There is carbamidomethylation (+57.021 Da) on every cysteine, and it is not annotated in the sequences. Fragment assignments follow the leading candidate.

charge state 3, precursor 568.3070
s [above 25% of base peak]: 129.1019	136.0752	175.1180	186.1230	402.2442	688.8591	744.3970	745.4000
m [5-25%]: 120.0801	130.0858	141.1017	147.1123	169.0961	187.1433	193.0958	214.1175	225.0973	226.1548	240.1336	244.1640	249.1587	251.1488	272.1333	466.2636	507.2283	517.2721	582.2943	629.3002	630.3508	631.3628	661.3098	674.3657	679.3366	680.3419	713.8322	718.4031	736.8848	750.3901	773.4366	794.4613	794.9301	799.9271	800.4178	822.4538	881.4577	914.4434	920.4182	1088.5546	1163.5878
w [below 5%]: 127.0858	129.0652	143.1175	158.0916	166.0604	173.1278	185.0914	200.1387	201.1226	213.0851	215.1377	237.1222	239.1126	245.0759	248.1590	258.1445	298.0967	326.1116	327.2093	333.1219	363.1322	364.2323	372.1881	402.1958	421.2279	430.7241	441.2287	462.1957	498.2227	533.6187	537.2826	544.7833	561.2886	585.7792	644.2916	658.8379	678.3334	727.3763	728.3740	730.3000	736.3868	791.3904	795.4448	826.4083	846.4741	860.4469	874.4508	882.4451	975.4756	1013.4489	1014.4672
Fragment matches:
- y1 +R, 175.1180
- y3 +LN, 402.2442
- y4 +D, 517.2721
- y5 +I, 630.3508
- y6 +N, 744.3970
- y7 +H, 881.4577
- y7^2, 441.2287
- y10 +PNA, 1163.5878
- y10^2, 582.2943
- y12^2 +GR, 688.8591
- y13^2 +L, 745.4000
- y14^2 +V, 794.9301
- b2 +NV, 214.1175
- b8, 822.4538
- b10^2 +HN, 537.2826
- y1-NH3, 158.0916
- y2-NH3, 272.1333
- y6-NH3, 727.3763
- y12-NH3^2, 680.3419
- y13-H2O^2, 736.3868
- y13-NH3^2, 736.8848
- a2, 186.1230
- a8, 794.4613
Peptide: NVLGRPNAHNIDLNR
Estimated confidence: firm
Other contenders: nothing close
Modified residues: none
Chemical formula: C71H119N27O22
Error: -1.8 ppm
Explained intensity: 47%
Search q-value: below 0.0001
Protein: CPD (MEDL_19224, A0A8S3RAL8)
Taxon: Mytilus edulis

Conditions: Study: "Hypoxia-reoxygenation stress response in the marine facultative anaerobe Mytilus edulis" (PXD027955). Taxonomy: Mytilus edulis. Proteolytic enzyme: trypsin. Instrument used: Q Exactive.